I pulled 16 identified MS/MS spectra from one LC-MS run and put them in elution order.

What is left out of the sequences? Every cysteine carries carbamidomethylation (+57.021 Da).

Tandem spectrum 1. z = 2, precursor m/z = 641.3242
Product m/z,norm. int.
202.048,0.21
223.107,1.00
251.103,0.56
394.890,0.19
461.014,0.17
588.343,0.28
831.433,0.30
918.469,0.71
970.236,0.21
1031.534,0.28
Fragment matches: 223.107 is a2; 918.469 is y8; 251.103 is b2; 831.433 is y7; 1031.534 is y9; 588.343 is y5
Matches:
1. SYLSNESPTRK, very likely, 90%
Molecular formula: C54H88N16O20 | Measured neutral mass: 1280.634 Da

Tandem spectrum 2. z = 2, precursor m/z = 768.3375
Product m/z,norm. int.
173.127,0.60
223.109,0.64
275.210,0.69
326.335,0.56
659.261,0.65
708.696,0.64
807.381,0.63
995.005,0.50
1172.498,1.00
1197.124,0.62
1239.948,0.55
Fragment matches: 1172.498 is y9; 275.210 is y2; 807.381 is y6; 173.127 is a2
Matches:
1. ISYDSYCEQDKK, very likely, 90%
Molecular formula: C65H98N16O25S | Measured neutral mass: 1534.660 Da

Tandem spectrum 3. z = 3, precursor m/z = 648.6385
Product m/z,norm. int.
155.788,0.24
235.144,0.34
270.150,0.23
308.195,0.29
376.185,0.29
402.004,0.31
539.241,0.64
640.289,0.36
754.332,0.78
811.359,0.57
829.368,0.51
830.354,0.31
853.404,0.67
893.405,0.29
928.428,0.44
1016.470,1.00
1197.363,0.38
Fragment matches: 1016.470 is y8; 754.332 is y6; 853.404 is y7; 539.241 is y4; 811.359 is b8-H2O; 829.368 is b8; 928.428 is b9; 640.289 is y5; 376.185 is y3
Matches:
1. EGKPSENSVYVNTYNDK, very likely, 90%
Molecular formula: C83H126N22O32 | Measured neutral mass: 1942.894 Da

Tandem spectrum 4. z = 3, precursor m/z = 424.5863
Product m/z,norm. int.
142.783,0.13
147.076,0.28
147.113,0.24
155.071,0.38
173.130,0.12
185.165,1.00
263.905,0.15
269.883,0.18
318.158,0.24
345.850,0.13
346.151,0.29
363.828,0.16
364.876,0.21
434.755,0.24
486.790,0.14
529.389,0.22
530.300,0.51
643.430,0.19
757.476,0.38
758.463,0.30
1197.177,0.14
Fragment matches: 185.165 is a2; 530.300 is y9^2; 757.476 is y6; 434.755 is y7-NH3^2; 147.113 is y1; 529.389 is y4; 643.430 is y5; 486.790 is y8^2
Matches:
1. VISSQNNILRK, near certain, 99%
Molecular formula: C54H98N18O17 | Measured neutral mass: 1270.737 Da

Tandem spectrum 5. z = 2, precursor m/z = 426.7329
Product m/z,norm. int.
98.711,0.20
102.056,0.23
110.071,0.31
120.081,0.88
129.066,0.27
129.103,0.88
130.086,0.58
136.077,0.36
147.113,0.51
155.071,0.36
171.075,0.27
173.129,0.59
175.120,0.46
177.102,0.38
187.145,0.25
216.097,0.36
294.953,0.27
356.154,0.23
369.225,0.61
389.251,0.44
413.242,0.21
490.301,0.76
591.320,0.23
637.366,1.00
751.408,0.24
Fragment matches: 637.366 is y5; 120.081 is F immonium; 490.301 is y4; 175.120 is y1; 389.251 is y3; 216.097 is b2; 751.408 is y6
Matches:
1. TNFTTIR, near certain, 99%
Molecular formula: C37H61N11O12 | Measured neutral mass: 851.451 Da

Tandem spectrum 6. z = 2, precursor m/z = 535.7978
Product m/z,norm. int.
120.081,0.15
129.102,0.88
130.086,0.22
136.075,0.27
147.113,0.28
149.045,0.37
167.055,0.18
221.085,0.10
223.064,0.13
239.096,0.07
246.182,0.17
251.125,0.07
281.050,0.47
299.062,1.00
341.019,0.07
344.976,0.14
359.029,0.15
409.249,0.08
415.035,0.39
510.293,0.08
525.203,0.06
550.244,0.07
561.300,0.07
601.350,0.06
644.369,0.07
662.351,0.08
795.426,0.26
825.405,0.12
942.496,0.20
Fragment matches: 129.102 is y1-H2O; 147.113 is y1; 136.075 is Y immonium; 795.426 is y7; 130.086 is y1-NH3; 942.496 is y8; 246.182 is y2; 120.081 is F immonium; 825.405 is b7; 510.293 is y4; 662.351 is b6; 409.249 is y3; 561.300 is b5
Matches:
1. KFGIDTYVK, near certain, 99%
Molecular formula: C51H79N11O14 | Measured neutral mass: 1069.581 Da

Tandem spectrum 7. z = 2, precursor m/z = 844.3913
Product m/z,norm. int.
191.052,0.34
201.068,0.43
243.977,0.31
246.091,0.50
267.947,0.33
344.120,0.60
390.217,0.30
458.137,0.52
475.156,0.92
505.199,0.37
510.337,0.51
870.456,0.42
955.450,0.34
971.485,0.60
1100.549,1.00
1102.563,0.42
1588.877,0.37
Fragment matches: 1100.549 is y9; 475.156 is b4; 344.120 is internal NND; 971.485 is y8; 458.137 is b4-NH3; 510.337 is y4; 246.091 is b2; 870.456 is y7
Matches:
1. MNNDIETMNDHLLK, very likely, 90%
Molecular formula: C69H114N20O25S2 | Measured neutral mass: 1686.768 Da

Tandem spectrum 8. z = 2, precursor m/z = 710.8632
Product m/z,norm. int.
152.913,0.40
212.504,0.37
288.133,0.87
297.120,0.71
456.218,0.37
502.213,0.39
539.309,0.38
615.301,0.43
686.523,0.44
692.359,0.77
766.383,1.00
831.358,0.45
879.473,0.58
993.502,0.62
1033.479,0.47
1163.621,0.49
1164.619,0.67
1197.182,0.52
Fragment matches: 766.383 is y6; 297.120 is b3-H2O; 1164.619 is y10 iso1; 993.502 is y8; 879.473 is y7; 1163.621 is y10
Matches:
1. EQGLNITNVYNR, very likely, 90%
Molecular formula: C60H97N19O21 | Measured neutral mass: 1419.712 Da

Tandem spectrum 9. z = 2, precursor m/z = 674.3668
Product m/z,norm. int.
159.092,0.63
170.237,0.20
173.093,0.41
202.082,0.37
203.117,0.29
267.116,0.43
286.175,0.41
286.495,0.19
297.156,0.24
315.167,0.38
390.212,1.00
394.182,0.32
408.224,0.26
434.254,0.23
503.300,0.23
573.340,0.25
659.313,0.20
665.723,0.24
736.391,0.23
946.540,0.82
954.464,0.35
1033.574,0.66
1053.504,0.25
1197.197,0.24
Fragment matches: 946.540 is y8; 1033.574 is y9; 315.167 is b3; 202.082 is b2; 573.340 is y5; 297.156 is b3-H2O; 736.391 is y6
Matches:
1. NSISPIYPTSIR, very likely, 90%
Molecular formula: C60H98N16O19 | Measured neutral mass: 1346.719 Da

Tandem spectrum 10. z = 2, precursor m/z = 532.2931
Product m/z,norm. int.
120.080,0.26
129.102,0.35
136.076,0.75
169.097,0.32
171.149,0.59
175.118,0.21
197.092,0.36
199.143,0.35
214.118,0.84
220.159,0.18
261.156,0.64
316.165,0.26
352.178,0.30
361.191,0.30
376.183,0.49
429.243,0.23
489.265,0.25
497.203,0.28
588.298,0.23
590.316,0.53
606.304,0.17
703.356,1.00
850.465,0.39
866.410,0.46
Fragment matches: 214.118 is b2; 261.156 is y2; 590.316 is y5; 376.183 is y3; 850.465 is y7; 197.092 is b2-NH3; 129.102 is y1-H2O; 361.191 is b3; 120.080 is F immonium; 489.265 is y4
Matches:
1. VNFLTLDNK, near certain, 99%
Molecular formula: C48H78N12O15 | Measured neutral mass: 1062.572 Da

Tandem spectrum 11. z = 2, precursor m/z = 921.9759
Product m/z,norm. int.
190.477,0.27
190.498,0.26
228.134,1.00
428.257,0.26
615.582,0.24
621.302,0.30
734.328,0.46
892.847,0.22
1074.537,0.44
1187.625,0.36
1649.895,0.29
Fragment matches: 228.134 is b2; 734.328 is y6; 1074.537 is y9; 1187.625 is y10
Matches:
1. INLNNSLVQLNNNMNK, very likely, 90%
Molecular formula: C76H131N25O26S | Measured neutral mass: 1841.937 Da

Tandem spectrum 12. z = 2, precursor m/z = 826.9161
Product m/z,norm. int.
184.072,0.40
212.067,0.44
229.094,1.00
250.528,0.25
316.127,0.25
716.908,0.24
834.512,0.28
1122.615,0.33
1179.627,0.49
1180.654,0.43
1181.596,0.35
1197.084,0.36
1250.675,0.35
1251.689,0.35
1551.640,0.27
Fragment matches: 229.094 is b2; 1179.627 is y11; 212.067 is b2-NH3; 1251.689 is y12 iso1; 1250.675 is y12; 1122.615 is y10; 834.512 is y7; 316.127 is b3
Matches:
1. NNSSAGSNSFSNILLK, very likely, 90%
Molecular formula: C69H113N21O26 | Measured neutral mass: 1651.818 Da

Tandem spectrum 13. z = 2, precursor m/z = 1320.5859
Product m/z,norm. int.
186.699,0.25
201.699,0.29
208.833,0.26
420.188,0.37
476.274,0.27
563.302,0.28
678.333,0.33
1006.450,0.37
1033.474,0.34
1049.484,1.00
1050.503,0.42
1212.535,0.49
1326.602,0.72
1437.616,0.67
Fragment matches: 1049.484 is y10; 1326.602 is y12; 1437.616 is y13-NH3; 1212.535 is y11; 420.188 is b4; 563.302 is y5; 476.274 is y4
Matches:
1. NTFGFLDNNYQNYGSNNNSSLEK, very likely, 90%
Molecular formula: C113H162N32O42 | Measured neutral mass: 2639.157 Da

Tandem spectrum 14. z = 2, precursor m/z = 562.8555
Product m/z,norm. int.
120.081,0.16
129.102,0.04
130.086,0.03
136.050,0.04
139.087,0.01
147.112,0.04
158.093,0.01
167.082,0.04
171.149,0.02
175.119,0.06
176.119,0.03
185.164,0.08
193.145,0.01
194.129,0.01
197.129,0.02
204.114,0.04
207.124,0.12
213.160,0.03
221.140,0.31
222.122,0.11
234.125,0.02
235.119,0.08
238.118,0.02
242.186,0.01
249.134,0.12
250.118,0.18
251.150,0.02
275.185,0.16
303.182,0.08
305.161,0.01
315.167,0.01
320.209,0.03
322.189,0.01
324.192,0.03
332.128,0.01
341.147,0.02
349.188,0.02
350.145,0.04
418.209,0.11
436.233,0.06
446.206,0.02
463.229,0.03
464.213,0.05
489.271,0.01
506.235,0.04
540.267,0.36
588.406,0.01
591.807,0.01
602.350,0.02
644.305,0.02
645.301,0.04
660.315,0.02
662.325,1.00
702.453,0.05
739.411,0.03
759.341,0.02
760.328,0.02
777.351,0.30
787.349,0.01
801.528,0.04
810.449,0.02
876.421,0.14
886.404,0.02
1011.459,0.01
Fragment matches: 702.453 is y6; 147.112 is y1; 801.528 is y7; 129.102 is y1-H2O; 130.086 is y1-NH3; 324.192 is b3; 197.129 is a2; 588.406 is y5
Matches:
1. (-17.03)-QIVVNSILKK, very likely, 90%
Molecular formula: C52H93N13O14 | Measured neutral mass: 1123.696 Da

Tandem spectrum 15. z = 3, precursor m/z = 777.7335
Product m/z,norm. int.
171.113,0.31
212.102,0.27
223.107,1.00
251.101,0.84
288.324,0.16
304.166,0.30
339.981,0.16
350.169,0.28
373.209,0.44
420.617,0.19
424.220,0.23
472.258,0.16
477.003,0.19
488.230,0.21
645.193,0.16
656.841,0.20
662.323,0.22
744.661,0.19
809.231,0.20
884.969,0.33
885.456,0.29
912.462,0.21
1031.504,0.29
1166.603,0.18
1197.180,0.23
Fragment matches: 223.107 is a2; 251.101 is b2; 373.209 is y3; 884.969 is y16^2; 350.169 is b3; 212.102 is internal NP; 912.462 is y8; 488.230 is y4
Matches:
1. SYVVNPNIFGEAKPVDIDPEK, very likely, 90%
Molecular formula: C106H163N25O34 | Measured neutral mass: 2330.179 Da

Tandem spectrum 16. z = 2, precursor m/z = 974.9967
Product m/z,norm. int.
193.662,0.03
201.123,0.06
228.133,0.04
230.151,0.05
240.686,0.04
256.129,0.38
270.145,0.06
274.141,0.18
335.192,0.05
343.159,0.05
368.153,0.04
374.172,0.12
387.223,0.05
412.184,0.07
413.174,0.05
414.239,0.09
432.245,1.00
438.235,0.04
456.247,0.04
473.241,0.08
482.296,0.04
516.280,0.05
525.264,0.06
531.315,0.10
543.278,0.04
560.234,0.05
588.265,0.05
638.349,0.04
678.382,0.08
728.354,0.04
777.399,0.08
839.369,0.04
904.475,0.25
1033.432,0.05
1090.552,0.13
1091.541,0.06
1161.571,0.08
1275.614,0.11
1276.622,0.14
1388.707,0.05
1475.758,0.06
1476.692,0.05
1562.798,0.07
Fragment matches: 432.245 is y4; 256.129 is b3-H2O; 904.475 is y8; 274.141 is b3; 1276.622 is y12 iso1; 1090.552 is y10; 374.172 is internal PEF; 1275.614 is y12; 531.315 is y5; 414.239 is y4-H2O; 678.382 is y6; 473.241 is internal PEFV; 1161.571 is y11; 1562.798 is y15; 1475.758 is y14; 201.123 is internal LS; 335.192 is y3; 387.223 is b4; 230.151 is y2-H2O; 1388.707 is y13; 456.247 is b5-H2O; 228.133 is internal LN; 543.278 is b6-H2O
Matches:
1. SSVLSSLNADAPEFVPSTK, near certain, 99%
Molecular formula: C85H137N21O31 | Measured neutral mass: 1947.979 Da

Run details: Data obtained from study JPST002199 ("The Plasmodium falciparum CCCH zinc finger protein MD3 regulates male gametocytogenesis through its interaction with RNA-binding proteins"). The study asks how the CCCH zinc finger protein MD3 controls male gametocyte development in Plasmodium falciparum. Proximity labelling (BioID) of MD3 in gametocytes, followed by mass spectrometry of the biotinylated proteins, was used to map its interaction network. Experimental condition: organism: Plasmodium falciparum. The peptides come from proteins digested with trypsin. Fragmentation technique: HCD.